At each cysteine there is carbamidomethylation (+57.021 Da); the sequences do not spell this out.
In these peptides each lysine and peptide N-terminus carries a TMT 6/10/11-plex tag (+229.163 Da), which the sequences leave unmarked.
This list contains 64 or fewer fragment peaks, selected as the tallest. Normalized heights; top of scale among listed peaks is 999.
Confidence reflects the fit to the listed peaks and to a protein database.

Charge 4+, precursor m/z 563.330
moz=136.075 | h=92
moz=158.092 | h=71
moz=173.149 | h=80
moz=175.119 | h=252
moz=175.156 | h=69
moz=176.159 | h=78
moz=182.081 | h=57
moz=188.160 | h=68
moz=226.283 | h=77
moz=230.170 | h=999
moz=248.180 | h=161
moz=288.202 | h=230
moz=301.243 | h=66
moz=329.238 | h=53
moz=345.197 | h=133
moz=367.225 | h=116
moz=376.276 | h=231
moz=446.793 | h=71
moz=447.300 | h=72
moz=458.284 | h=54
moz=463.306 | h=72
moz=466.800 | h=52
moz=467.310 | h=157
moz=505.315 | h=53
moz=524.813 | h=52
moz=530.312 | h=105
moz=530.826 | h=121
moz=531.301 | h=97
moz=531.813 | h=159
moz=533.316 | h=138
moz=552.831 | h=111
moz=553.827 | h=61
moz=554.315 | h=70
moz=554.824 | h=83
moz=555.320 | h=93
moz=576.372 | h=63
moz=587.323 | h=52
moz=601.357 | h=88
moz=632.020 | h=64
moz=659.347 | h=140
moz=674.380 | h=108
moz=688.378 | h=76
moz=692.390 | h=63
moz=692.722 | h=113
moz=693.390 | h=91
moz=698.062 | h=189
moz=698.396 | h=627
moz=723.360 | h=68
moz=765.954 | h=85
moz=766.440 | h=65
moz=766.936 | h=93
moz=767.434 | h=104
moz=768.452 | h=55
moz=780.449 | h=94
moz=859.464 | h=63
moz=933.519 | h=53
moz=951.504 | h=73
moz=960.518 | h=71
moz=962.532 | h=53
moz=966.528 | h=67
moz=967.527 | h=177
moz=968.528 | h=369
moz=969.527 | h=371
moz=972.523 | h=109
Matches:
#1 VEEKEEDKAEK [0.90]
Mods: only the fixed ones
Calculated monoisotopic mass: 2249.2926 Da
Intensity explained: 23%
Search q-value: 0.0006
Taxon: Homo sapiens
Residues whose order the peaks leave open: K4-E6, K8-A9
Peak assignments:
moz=136.075 | h=92 | annotation=?
moz=158.092 | h=71 | annotation=?
moz=173.149 | h=80 | annotation=?
moz=175.119 | h=252 | annotation=?
moz=175.156 | h=69 | annotation=?
moz=176.159 | h=78 | annotation=?
moz=182.081 | h=57 | annotation=?
moz=188.160 | h=68 | annotation=?
moz=226.283 | h=77 | annotation=?
moz=230.170 | h=999 | annotation=tag ion
moz=248.180 | h=161 | annotation=?
moz=288.202 | h=230 | annotation=?
moz=301.243 | h=66 | annotation=a1
moz=329.238 | h=53 | annotation=b1
moz=345.197 | h=133 | annotation=?
moz=367.225 | h=116 | annotation=?
moz=376.276 | h=231 | annotation=y1
moz=446.793 | h=71 | annotation=?
moz=447.300 | h=72 | annotation=?
moz=458.284 | h=54 | annotation=b2
moz=463.306 | h=72 | annotation=?
moz=466.800 | h=52 | annotation=?
moz=467.310 | h=157 | annotation=y4++
moz=505.315 | h=53 | annotation=y2
moz=524.813 | h=52 | annotation=y5++
moz=530.312 | h=105 | annotation=?
moz=530.826 | h=121 | annotation=?
moz=531.301 | h=97 | annotation=?
moz=531.813 | h=159 | annotation=?
moz=533.316 | h=138 | annotation=?
moz=552.831 | h=111 | annotation=?
moz=553.827 | h=61 | annotation=?
moz=554.315 | h=70 | annotation=?
moz=554.824 | h=83 | annotation=?
moz=555.320 | h=93 | annotation=?
moz=576.372 | h=63 | annotation=?
moz=587.323 | h=52 | annotation=b3
moz=601.357 | h=88 | annotation=?
moz=632.020 | h=64 | annotation=?
moz=659.347 | h=140 | annotation=b7++
moz=674.380 | h=108 | annotation=?
moz=688.378 | h=76 | annotation=?
moz=692.390 | h=63 | annotation=?
moz=692.722 | h=113 | annotation=?
moz=693.390 | h=91 | annotation=?
moz=698.062 | h=189 | annotation=?
moz=698.396 | h=627 | annotation=?
moz=723.360 | h=68 | annotation=?
moz=765.954 | h=85 | annotation=?
moz=766.440 | h=65 | annotation=?
moz=766.936 | h=93 | annotation=?
moz=767.434 | h=104 | annotation=?
moz=768.452 | h=55 | annotation=?
moz=780.449 | h=94 | annotation=?
moz=859.464 | h=63 | annotation=?
moz=933.519 | h=53 | annotation=?
moz=951.504 | h=73 | annotation=?
moz=960.518 | h=71 | annotation=?
moz=962.532 | h=53 | annotation=?
moz=966.528 | h=67 | annotation=?
moz=967.527 | h=177 | annotation=?
moz=968.528 | h=369 | annotation=?
moz=969.527 | h=371 | annotation=?
moz=972.523 | h=109 | annotation=?

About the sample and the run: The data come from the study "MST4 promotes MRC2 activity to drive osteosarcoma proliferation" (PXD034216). This sample is of Homo sapiens origin. Proteins were digested with trypsin. Instrument and fragmentation method: Orbitrap Fusion, HCD.